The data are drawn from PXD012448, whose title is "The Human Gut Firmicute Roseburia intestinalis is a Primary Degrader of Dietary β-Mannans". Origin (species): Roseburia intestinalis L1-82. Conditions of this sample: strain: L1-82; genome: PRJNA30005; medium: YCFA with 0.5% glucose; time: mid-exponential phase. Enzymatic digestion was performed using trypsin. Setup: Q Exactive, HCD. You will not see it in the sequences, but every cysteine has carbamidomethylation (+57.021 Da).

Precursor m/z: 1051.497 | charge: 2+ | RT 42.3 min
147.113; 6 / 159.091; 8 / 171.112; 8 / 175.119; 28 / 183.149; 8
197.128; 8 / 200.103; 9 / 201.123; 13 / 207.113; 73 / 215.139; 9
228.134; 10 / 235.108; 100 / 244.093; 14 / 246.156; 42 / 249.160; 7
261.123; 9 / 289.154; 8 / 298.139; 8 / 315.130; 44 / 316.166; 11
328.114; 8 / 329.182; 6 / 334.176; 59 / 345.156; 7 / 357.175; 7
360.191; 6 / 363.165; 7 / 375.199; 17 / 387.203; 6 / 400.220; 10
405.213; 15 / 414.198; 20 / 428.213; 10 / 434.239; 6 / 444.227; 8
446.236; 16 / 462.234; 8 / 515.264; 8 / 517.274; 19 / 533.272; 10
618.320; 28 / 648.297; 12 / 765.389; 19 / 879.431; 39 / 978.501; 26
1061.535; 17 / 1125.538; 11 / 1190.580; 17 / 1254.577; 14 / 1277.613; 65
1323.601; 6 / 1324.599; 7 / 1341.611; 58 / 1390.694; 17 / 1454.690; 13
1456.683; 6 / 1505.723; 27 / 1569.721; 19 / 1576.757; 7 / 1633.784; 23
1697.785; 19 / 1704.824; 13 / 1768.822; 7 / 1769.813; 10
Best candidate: SFVAGADISEM(ox)VNFTAAEAR (prob. 99%)
Intensity explained: 88% | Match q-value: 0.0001 | Precursor neutral mass: 2100.979 Da
Annotated peaks:
147.113; 6 = ? / 159.091; 8 = ? / 171.112; 8 = int VA / 175.119; 28 = y(1) / 183.149; 8 = ?
197.128; 8 = ? / 200.103; 9 = int AGA / 201.123; 13 = int IS / 207.113; 73 = a(2) / 215.139; 9 = ?
228.134; 10 = int VAG / 235.108; 100 = b(2) / 244.093; 14 = int GAD / 246.156; 42 = y(2) / 249.160; 7 = ?
261.123; 9 = ? / 289.154; 8 = ? / 298.139; 8 = ? / 315.130; 44 = int AGAD / 316.166; 11 = b(3)-H2O
328.114; 8 = ? / 329.182; 6 = ? / 334.176; 59 = b(3) / 345.156; 7 = int NFT-H2O / 357.175; 7 = int GADI
360.191; 6 = ? / 363.165; 7 = int NFT / 375.199; 17 = y(3) / 387.203; 6 = b(4)-H2O / 400.220; 10 = ?
405.213; 15 = b(4) / 414.198; 20 = ? / 428.213; 10 = ? / 434.239; 6 = a(5) / 444.227; 8 = b(5)-H2O
446.236; 16 = y(4) / 462.234; 8 = b(5) / 515.264; 8 = b(6)-H2O / 517.274; 19 = y(5) / 533.272; 10 = b(6)
618.320; 28 = y(6) / 648.297; 12 = b(7) / 765.389; 19 = y(7) / 879.431; 39 = y(8) / 978.501; 26 = y(9)
1061.535; 17 = y(10)-CH4SO / 1125.538; 11 = y(10) / 1190.580; 17 = y(11)-CH4SO / 1254.577; 14 = y(11) / 1277.613; 65 = y(12)-CH4SO
1323.601; 6 = y(12)-H2O / 1324.599; 7 = y(12)-H2O 13C / 1341.611; 58 = y(12) / 1390.694; 17 = y(13)-CH4SO / 1454.690; 13 = y(13)
1456.683; 6 = ? / 1505.723; 27 = y(14)-CH4SO / 1569.721; 19 = y(14) / 1576.757; 7 = y(15)-CH4SO / 1633.784; 23 = y(16)-CH4SO
1697.785; 19 = y(16) / 1704.824; 13 = y(17)-CH4SO / 1768.822; 7 = y(17) / 1769.813; 10 = y(17) 13C